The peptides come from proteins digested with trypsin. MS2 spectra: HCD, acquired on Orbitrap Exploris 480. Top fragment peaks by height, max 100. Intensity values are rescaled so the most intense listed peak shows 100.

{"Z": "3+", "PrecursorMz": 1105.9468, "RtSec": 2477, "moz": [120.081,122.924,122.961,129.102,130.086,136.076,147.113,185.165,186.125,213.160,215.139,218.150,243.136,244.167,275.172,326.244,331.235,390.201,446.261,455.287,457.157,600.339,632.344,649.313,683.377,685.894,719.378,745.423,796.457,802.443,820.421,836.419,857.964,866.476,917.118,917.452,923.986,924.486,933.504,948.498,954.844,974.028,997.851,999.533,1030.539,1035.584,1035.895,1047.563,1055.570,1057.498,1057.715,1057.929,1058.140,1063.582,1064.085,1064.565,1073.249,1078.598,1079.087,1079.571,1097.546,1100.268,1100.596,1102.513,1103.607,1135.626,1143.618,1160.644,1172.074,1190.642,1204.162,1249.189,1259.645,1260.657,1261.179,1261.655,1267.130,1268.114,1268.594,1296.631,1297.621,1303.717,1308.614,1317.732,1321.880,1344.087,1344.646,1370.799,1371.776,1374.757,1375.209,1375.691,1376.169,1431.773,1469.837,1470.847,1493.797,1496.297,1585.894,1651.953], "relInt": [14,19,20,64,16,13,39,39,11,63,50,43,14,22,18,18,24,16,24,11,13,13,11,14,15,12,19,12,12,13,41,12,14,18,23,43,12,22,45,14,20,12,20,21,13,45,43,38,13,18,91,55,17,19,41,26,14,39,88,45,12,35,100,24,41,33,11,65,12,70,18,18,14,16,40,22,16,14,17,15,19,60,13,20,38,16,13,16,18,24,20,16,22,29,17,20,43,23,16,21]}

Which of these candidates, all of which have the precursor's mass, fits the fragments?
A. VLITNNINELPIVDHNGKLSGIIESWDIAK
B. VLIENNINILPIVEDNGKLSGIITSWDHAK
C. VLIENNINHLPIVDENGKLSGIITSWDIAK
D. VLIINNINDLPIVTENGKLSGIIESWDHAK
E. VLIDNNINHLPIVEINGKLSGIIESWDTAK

Candidate C. How many b and y ions match? 8 for A, 8 for B, 27 for C, 4 for D and 5 for E.

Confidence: 99%
Ions assigned: 147.113 [y1+], 218.150 [y2+], 331.235 [y3+], 446.261 [y4+], 632.344 [y5+], 719.378 [y6+], 820.421 [y7+], 933.504 [y8+], 1103.607 [y10+], 1190.642 [y11+], 1303.717 [y12+], 866.476 [y16++], 923.986 [y17++], 1078.598 [y20++], 1260.657 [y23++], 213.160 [b2+], 326.244 [b3+], 455.287 [b4+], 683.377 [b6+], 796.457 [b7+], 1047.563 [b9+], 1160.644 [b10+], 1370.799 [b12+], 685.894 [b12++], 1469.837 [b13+], 1063.582 [b19++], 1135.626 [b21++], 129.102 [y1-H2O+], 130.086 [y1-NH3+], 1470.847 [y14-H2O+], 857.964 [y16-NH3++], 1030.539 [b9-NH3+], 1143.618 [b10-NH3+], 185.165 [a2+], 1100.268 [parent-NH3+++], 924.486 [y17++ isotope], 1064.085 [b19++ isotope], 1100.596 [parent-NH3+++ isotope]